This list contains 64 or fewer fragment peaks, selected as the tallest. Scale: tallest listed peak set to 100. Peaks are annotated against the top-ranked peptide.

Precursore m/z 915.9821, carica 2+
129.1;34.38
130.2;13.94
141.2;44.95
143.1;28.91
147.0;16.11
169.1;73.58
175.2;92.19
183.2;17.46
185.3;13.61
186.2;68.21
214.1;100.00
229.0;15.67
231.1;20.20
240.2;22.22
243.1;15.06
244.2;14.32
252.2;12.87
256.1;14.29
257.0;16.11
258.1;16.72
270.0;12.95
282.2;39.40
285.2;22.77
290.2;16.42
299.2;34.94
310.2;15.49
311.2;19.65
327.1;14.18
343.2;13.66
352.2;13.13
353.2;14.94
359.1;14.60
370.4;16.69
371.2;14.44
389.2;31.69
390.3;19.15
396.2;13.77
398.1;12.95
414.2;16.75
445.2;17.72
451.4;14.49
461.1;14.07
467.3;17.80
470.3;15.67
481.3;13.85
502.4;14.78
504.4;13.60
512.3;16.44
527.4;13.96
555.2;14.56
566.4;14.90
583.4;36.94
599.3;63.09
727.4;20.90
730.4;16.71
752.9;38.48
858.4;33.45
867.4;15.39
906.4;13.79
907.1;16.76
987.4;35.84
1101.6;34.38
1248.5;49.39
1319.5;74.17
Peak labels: 143.1 b2; 175.2 y1; 186.2 a3; 214.1 b3; 290.2 y2; 299.2 a4; 327.1 b4; 389.2 y3; 502.4 y4; 512.3 b5; 566.4 b6-17; 583.4 b6; 599.3 y5; 727.4 y6; 730.4 b7; 752.9 y12(2+); 858.4 y7; 907.1 p-18(2+); 987.4 y8; 1101.6 y9; 1248.5 y10; 1319.5 y11
ID: AAALK[Carbamidomethyl]AFNEMQPIVDR
ID confidence: high, 90%
Other contenders: none
Modifications: carbamidomethylation on K5; Elemental formula: C80H131N23O24S; Calculated monoisotopic mass: 1829.9458 Da; Intensity explained: 52%; Bond coverage: 14 of 15; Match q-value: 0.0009; Precursor neutral mass: 1829.950 Da; Order not fixed by the main ion series: none

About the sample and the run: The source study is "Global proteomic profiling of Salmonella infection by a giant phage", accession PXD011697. The sample is from Salmonella phage SPN3US. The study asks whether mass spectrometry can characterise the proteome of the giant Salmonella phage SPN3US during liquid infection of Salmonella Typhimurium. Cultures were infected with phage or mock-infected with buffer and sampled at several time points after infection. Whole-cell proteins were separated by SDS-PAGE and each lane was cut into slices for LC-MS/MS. Sample conditions: material: cells; medium: M9CA medium with glucose. Cleavage enzyme: trypsin. For these measurements the instrument was Orbitrap Fusion Lumos. Fragment m/z values are accurate only to about 0.5.